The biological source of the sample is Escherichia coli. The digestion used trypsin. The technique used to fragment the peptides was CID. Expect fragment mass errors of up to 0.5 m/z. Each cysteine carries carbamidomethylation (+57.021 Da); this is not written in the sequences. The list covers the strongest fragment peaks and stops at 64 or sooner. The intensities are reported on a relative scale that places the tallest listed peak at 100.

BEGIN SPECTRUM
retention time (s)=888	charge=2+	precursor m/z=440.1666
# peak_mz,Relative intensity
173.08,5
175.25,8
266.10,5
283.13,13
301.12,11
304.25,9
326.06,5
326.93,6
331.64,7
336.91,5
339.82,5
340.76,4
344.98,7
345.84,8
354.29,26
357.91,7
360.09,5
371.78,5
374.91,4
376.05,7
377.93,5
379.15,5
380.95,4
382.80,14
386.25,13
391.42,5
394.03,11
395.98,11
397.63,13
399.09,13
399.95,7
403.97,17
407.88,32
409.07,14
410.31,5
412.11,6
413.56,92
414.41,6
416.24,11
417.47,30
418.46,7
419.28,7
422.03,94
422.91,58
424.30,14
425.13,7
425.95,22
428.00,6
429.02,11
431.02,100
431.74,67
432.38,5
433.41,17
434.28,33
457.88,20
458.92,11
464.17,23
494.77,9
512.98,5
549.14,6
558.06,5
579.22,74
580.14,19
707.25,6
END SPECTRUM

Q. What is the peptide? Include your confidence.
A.
1. DGQDCER - secure

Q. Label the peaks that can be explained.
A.
  173.08 b2
  175.25 y1
  283.13 b3-H2O
  301.12 b3
  304.25 y2
  354.29 y5^2
  382.80 y6^2
  399.09 b4-NH3
  416.24 b4
  431.02 precursor-H2O^2
  464.17 y3
  579.22 y4
  580.14 y4 iso1
  707.25 y5

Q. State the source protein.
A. Pyruvate dehydrogenase E1 component (aceE, P0AFG9), residues 768 to 774.

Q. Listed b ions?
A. b2, b3 and b4.

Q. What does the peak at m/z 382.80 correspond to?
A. The peak at m/z 382.80 belongs to y6^2, i.e. the last 6 residues (GQDCER), charge 2+.